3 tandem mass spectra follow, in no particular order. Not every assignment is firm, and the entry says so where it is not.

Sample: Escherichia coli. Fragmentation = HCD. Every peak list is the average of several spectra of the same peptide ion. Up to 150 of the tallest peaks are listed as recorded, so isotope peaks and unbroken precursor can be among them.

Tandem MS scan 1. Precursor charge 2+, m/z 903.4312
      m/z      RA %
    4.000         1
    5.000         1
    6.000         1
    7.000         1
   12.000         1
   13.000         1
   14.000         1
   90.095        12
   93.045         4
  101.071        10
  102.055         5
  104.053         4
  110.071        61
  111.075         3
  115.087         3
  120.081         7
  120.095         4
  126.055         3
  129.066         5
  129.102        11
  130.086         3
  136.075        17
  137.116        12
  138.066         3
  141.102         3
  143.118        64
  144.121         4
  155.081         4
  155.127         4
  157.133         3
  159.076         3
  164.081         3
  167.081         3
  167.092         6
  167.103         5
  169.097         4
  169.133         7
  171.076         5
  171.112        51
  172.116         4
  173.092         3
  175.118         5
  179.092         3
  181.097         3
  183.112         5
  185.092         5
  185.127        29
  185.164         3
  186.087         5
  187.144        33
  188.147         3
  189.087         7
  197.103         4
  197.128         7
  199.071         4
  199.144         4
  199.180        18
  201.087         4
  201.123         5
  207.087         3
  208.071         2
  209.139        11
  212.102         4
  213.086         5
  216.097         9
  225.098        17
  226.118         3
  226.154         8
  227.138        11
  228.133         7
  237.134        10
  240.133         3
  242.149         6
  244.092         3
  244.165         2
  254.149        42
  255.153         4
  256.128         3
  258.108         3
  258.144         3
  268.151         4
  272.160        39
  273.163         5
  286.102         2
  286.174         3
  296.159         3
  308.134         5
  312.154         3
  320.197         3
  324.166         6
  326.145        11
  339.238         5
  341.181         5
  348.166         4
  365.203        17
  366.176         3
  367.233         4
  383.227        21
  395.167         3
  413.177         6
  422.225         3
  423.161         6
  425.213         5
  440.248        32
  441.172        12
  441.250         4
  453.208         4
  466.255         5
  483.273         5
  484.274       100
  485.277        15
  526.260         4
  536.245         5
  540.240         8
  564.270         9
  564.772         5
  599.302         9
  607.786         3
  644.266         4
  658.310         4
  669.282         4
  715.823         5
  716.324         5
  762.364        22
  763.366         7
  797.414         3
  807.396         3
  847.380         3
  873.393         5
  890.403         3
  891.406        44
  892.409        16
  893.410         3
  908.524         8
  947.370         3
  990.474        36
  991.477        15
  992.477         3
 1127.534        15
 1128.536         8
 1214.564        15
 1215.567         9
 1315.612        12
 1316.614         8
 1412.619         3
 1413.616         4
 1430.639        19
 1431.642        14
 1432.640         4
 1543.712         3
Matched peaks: b2 +GI at 171.112, b3 +T at 272.160, y1-NH3 at 159.076, b3-H2O at 254.149, b4-H2O at 367.233, b8-H2O at 807.396, a2 at 143.118, a3 at 244.165, internal TSH-H2O at 308.134, internal SHV at 324.166, internal TSH at 326.145, internal HVE-H2O at 348.166, internal HVE at 366.176, internal TSHV at 425.213, internal N[Deamidated]TSH at 441.172, internal SHVE at 453.208, imm(E) at 102.055, imm(H) at 110.071, imm(Y) at 136.075, imm(H) iso1 at 111.075, a2 iso1 at 144.121, b2 iso1 at 172.116, b3-H2O iso1 at 255.153, b3 iso1 at 273.163
Proposed peptide: GITIN[Deamidated]TSHVEYDTPTR[Deamidated] (low, 60%); something else (low, 40%)

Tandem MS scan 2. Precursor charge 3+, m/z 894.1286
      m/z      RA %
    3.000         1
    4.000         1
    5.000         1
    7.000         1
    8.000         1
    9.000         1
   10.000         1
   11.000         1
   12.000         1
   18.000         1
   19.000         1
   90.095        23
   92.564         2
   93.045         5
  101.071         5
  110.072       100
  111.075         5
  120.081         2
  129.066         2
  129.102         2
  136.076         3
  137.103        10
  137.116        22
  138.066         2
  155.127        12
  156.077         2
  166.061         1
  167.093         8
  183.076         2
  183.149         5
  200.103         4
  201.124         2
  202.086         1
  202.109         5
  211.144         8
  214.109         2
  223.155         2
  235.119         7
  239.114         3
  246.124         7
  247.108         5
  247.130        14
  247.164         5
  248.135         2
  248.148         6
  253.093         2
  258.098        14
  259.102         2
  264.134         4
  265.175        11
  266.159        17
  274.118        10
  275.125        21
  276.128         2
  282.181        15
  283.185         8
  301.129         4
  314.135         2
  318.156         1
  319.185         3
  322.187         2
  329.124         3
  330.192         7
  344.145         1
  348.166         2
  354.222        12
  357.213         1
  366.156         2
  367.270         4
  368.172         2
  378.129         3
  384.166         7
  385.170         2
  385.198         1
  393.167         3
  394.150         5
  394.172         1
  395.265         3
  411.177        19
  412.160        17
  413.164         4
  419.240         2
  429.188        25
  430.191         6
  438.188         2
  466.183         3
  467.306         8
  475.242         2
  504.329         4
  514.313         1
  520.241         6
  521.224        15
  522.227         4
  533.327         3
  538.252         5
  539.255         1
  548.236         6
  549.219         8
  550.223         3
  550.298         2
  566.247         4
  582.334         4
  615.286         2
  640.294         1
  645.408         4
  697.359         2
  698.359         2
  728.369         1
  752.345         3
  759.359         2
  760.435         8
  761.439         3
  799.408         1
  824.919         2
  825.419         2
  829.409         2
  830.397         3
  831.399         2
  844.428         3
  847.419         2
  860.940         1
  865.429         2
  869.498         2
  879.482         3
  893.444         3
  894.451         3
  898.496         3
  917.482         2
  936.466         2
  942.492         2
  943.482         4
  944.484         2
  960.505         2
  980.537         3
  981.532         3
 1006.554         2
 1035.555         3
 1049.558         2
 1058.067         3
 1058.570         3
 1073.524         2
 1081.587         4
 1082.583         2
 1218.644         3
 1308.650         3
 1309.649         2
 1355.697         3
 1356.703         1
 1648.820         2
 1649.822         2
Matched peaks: y1 +K[Label:13C(6)15N(2)] at 155.127, y3 +AQ at 354.222, y4 +I at 467.306, y5 +D at 582.334, y6 +D at 697.359, y7 +F at 844.428, y8 +K[Label:13C(6)15N(2)] at 980.537, y9 +T at 1081.587, y10 +H at 1218.644, y11 +H at 1355.697, y14 2+ +HLD at 860.940, y15 2+ +I at 917.482, y18 2+ +PLA at 1058.067, b3 +QYH at 429.188, b4 +H at 566.247, b7 +PLA at 847.419, b8 +I at 960.505, y1-H2O at 137.116, y2-H2O at 265.175, y2-NH3 at 266.159, y18-NH3 2+ at 1049.558, b2-H2O at 274.118, b3-H2O at 411.177, b3-NH3 at 412.160, b4-H2O at 548.236, b4-NH3 at 549.219, b6-NH3 at 759.359, b7-H2O at 829.409, b7-NH3 at 830.397, b8-H2O at 942.492, b8-NH3 at 943.482, b11-NH3 at 1308.650, a1 at 101.071, a2 at 264.134, a4 at 538.252, internal PL-CO at 183.149, internal AQ at 200.103, internal PL at 211.144, internal HP at 235.119, internal HT at 239.114, internal HH-CO at 247.130, internal DH at 253.093, internal HH at 275.125, internal PLA at 282.181, internal YH at 301.129, internal AIH at 322.187, internal DDI at 344.145, internal FDD at 378.129, internal PLAI at 395.265, internal HPLA at 419.240, internal YHH at 438.188, internal PLAIHL at 645.408, imm(H) at 110.072, imm(F) at 120.081, imm(Y) at 136.076, imm(H) iso1 at 111.075, internal HH-CO iso1 at 248.135, internal HH iso1 at 276.128, b3-NH3 iso1 at 413.164, b3 iso1 at 430.191, a4 iso1 at 539.255, b4-NH3 iso1 at 550.223, y6 iso1 at 698.359, b7-NH3 iso1 at 831.399, b8-NH3 iso1 at 944.484, y8 iso1 at 981.532, y18 2+ iso1 at 1058.570, y9 iso1 at 1082.583, b11-NH3 iso1 at 1309.649, y11 iso1 at 1356.703
Proposed peptide: QYHHPLAIHLDHHTK[Label:13C(6)15N(2)]FDDIAQK[Label:13C(6)15N(2)] (high, 99%)
Cleavages seen: 14 of 21

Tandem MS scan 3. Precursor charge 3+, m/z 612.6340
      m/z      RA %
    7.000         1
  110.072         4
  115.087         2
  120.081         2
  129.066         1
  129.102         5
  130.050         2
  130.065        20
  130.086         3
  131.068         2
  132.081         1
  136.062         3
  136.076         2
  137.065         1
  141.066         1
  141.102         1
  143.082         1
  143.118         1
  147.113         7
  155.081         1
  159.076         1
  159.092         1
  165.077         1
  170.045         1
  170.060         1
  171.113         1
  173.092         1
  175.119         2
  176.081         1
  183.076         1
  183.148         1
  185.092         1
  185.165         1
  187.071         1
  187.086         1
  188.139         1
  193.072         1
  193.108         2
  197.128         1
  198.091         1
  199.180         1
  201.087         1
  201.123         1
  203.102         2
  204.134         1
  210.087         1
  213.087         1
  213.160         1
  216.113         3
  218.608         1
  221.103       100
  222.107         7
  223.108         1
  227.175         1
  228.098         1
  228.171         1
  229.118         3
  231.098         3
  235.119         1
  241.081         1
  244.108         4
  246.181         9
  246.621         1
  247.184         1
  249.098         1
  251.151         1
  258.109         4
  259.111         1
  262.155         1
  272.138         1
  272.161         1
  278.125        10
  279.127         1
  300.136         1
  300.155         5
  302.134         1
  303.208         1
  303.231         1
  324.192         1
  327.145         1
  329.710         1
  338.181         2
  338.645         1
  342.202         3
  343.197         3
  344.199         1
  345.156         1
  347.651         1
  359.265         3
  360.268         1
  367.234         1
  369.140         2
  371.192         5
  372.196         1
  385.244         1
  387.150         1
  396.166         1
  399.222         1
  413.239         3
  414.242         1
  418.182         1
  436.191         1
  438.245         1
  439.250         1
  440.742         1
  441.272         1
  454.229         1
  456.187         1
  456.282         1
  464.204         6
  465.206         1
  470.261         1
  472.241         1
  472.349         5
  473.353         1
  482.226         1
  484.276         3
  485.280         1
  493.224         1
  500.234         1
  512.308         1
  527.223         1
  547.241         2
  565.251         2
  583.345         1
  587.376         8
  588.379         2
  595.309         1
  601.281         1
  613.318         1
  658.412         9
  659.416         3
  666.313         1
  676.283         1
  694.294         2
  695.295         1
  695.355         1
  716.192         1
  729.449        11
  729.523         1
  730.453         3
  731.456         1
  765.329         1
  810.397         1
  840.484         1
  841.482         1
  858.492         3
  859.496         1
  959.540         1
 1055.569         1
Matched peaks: y1 +K at 147.113, y2 +V at 246.181, y3 +I at 359.265, y4 +L at 472.349, y5 +D at 587.376, y6 +A at 658.412, y6 2+ at 329.710, y7 +A at 729.449, y8 +E at 858.492, y9 +T at 959.540, y1-H2O at 129.102, y1-NH3 at 130.086, y2-H2O at 228.171, y8-H2O at 840.484, internal AAD at 258.109, internal ADL at 300.155, internal TEA at 302.134, internal GWT-H2O at 327.145, internal DLI at 342.202, internal GWT at 345.156, internal AADL at 371.192, internal EAAD at 387.150, internal ADLI at 413.239, internal DLIV at 441.272, imm(H) at 110.072, imm(W) at 159.092, y2 iso1 at 247.184, internal AAD iso1 at 259.111, y3 iso1 at 360.268, internal AADL iso1 at 372.196, internal ADLI iso1 at 414.242, y4 iso1 at 473.353, y5 iso1 at 588.379, y6 iso1 at 659.416, y7 iso1 at 730.453, y7 iso2 at 731.456, y8-H2O iso1 at 841.482, y8 iso1 at 859.496
Proposed peptide: LRH[Phospho]M[Oxidation]GWTEAADLIVK (fairly high, 85%); LRH[Phospho]MGW[Oxidation]TEAADLIVK (very low, 15%)
Cleavages seen: 9 of 14